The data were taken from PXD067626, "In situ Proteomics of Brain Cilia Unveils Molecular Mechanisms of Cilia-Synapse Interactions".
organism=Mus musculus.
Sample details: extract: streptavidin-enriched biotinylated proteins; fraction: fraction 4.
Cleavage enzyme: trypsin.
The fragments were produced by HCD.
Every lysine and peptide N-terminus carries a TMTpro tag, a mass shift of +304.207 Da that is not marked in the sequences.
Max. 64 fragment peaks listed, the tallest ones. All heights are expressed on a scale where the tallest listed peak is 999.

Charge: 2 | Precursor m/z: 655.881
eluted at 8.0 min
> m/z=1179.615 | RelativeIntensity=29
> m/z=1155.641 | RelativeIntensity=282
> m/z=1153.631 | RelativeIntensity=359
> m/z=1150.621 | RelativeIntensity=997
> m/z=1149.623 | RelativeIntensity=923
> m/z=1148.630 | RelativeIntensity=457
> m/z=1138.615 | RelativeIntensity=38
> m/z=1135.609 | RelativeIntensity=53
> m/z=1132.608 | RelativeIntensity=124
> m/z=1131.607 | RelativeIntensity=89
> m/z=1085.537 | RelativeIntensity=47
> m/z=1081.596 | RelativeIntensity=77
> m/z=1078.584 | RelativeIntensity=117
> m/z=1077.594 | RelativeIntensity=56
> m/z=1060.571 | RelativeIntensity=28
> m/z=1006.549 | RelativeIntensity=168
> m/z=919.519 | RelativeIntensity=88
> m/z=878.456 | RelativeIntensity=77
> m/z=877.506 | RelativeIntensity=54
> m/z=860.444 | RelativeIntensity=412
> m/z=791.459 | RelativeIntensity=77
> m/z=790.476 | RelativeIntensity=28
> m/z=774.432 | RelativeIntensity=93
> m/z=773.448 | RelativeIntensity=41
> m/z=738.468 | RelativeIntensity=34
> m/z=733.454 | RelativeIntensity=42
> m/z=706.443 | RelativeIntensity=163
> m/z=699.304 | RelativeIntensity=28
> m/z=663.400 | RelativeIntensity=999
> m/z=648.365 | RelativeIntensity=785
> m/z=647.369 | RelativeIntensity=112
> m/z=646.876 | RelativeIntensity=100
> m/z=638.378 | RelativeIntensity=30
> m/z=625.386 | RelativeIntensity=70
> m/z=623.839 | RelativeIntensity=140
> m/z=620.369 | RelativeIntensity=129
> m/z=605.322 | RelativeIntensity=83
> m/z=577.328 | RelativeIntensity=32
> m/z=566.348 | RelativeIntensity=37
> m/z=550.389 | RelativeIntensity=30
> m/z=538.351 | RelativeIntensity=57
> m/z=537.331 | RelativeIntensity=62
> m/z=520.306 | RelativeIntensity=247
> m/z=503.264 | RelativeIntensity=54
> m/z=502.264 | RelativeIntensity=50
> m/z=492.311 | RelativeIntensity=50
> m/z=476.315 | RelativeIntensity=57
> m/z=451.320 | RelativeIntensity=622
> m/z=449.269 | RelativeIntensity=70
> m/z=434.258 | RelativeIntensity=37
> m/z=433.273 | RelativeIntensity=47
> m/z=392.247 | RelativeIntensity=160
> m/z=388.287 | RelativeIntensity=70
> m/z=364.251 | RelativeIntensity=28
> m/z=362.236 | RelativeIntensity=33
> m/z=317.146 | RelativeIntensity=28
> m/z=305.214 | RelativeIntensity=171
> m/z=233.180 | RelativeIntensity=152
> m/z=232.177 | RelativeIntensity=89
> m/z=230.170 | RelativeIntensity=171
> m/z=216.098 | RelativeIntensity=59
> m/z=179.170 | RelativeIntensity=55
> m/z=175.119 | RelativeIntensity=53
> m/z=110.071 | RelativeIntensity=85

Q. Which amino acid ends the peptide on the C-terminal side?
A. It is lysine (K).

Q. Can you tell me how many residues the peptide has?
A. The peptide has 7 residues.

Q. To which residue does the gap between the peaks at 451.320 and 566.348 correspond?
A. Difference 115.028, in line with aspartate (D) (residue mass 115.027).

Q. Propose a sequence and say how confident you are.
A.
* SGAQPDK (confidence 0.99)

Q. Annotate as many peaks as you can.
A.
| m/z | ion |
|---|---|
| 663.400 | y3 |
| 648.365 | b4 |
| 451.320 | y1 |
| 860.444 | b6 |
| 520.306 | b3 |
| 305.214 | cleaved tag |
| 392.247 | b1 |
| 620.369 | a4 |
| 647.369 | prec-17^2 |
| 646.876 | prec-18^2 |
| 774.432 | y4-17 |
| 919.519 | y6 |
| 791.459 | y4 |
| 449.269 | b2 |
| 492.311 | a3 |
| 773.448 | y4-18 |
| 566.348 | y2 |
| 364.251 | a1 |

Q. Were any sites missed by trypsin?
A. None.

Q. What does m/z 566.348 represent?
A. At m/z 566.348 the ion is y2, which denotes the last 2 residues (DK), charge 1+.

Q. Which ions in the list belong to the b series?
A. b1, b2, b3, b4 and b6.